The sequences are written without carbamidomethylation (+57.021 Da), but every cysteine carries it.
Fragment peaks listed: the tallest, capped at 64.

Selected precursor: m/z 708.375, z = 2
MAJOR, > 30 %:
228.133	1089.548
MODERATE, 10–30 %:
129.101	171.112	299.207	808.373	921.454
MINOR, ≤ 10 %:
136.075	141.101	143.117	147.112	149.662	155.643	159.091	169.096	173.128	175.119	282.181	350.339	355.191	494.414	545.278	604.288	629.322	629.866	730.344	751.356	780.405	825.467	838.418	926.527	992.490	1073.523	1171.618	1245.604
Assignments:
175.119 y1
604.288 y5
751.356 y6
808.373 y7
921.454 y8
992.490 y9
1089.548 y10
545.278 y10²⁺
171.112 b2
228.133 b3
143.117 a2
141.101 int(PA-CO)
169.096 int(PA)
282.181 int(PAL)
Best hit: AVGVPALGFSPMNR (prob. 0.99)
Modifications: none
Chemical formula: C63H102N18O17S
Backbone bonds with an ion: 9 of 13
Neutral mass: 1414.735 Da
Order taken from the database: A1-V2, S10-N13

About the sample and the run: The sample under study is from Homo sapiens. enzyme=trypsin. Data acquired on Orbitrap Fusion Lumos.